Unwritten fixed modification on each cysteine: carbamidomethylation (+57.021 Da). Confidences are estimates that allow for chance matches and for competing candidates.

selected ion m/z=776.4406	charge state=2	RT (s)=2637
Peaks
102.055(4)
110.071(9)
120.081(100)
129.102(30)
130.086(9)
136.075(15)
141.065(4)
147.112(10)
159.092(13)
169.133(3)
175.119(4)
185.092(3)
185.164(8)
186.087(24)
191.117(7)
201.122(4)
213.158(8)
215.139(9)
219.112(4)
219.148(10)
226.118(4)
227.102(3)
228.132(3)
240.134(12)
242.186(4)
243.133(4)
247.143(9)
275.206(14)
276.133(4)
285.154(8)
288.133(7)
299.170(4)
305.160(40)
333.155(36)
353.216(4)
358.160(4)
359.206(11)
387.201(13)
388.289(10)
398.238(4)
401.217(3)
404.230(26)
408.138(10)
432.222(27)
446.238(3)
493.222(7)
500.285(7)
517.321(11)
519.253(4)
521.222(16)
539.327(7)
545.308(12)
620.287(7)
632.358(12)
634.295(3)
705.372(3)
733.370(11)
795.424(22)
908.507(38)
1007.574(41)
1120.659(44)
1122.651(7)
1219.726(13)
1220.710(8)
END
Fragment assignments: imm E at 102.055, imm F at 120.081, y1-H2O at 129.102, y1-NH3 at 130.086, imm Y at 136.075, y1 at 147.112, internal-VL-CO at 185.164, b3 at 186.087, internal-AF-CO at 191.117, internal-VL at 213.158, internal-EL-CO at 215.139, internal-AF at 219.112, internal-FV-CO at 219.148, internal-LK at 242.186, internal-EL at 243.133, internal-FV at 247.143, y2 at 275.206, internal-GAF at 276.133, a4 at 305.160, b4 at 333.155, internal-DEL at 358.160, y3 at 388.289, a5 at 404.230, internal-YDE at 408.138, b5 at 432.222, internal-LYDE at 521.222, b6 at 545.308, y5 at 632.358, y6 at 795.424, y7 at 908.507, y8 at 1007.574, y9 at 1120.659, y10 at 1219.726
Leading candidate: GGAFVLVLYDELKK
P(correct): 50%
Next best: GGAFVLVLYDEIKK 50%

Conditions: Sample from Homo sapiens. Sample conditions: run type: fraction series; strain: HCCLM3; material: cells; health: hepatocellular carcinoma; method: Q Exactive, data-dependent LC-MS/MS. Fragmentation technique: HCD.